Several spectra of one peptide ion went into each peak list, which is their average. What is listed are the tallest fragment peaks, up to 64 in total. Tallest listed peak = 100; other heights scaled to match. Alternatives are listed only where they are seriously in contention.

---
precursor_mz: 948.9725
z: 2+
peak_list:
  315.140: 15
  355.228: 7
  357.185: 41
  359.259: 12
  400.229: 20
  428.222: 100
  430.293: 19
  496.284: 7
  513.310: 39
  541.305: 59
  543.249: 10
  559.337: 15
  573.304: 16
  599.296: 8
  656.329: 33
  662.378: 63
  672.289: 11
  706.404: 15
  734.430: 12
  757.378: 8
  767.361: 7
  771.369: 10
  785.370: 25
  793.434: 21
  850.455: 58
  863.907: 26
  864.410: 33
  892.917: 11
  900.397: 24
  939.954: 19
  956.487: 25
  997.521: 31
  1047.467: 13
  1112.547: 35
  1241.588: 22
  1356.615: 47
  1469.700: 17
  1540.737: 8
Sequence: LGWAIDEDFGSFEALVK, confident, 99%
Theoretical neutral mass: 1895.9305 Da
Matched intensity: 81%
Bond coverage: 13 of 16
Order taken from the database: L1-G2, L15-K17
Peak identities: 315.140 int. GWA | 357.185 b3 | 359.259 y3 | 400.229 a4 | 428.222 b4 | 430.293 y4 | 513.310 a5 | 541.305 b5 | 559.337 y5 | 656.329 b6 | 706.404 y6 | 757.378 a7 | 767.361 b7-H2O | 785.370 b7 | 793.434 y7 | 850.455 y8 | 863.907 y15++ | 864.410 y15++ isotope | 900.397 b8 | 939.954 parent-H2O++ | 997.521 y9 | 1047.467 b9 | 1112.547 y10 | 1241.588 y11 | 1356.615 y12 | 1469.700 y13 | 1540.737 y14

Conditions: The analysed material came from Zea mays. Fragmentation type: CID.